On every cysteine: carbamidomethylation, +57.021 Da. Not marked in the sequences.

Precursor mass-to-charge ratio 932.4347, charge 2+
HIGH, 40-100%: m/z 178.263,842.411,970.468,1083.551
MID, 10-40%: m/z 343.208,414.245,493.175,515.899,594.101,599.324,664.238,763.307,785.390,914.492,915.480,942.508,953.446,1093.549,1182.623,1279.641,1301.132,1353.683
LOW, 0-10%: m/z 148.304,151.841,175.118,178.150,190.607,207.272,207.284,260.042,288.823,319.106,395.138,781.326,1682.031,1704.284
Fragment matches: 175.12: y1 +R, 343.21: y3 +PA, 414.25: y4 +A, 599.32: y6 +GQ, 785.39: y8 +GE, 842.41: y9 +G, 970.47: y10 +Q, 1083.55: y11 +L, 1182.62: y12 +V, 1353.68: y14 +GN, 953.45: y10-NH3, 1279.64: y13-NH3, 493.18: b4-H2O, 664.24: b6-H2O, 763.31: b7-H2O, 319.11: internal M[+15.9949]GN
Call: EAYM[+15.9949]GNVLQGGEGQAPAR (confident, 99%)
PTMs: oxidation on M4; Molecular formula: C77H122N24O28S; Precursor error: -1.8 ppm; Intensity explained: 63%; Backbone bonds with an ion: 10 of 17; Protein match: Acetyl-CoA acetyltransferase, mitochondrial (ACAT1, A0A096MZB0); Stretches of unproven order: E1-M4, G5-N6, G11-E12, G13-Q14, P16-A17

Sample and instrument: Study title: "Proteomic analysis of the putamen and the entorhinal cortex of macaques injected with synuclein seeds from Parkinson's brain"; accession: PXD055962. Conditions of this sample: organism: Papio (baboon). Proteolysis: trypsin. For these measurements the instrument was Orbitrap Fusion Lumos and fragmentation was done by HCD.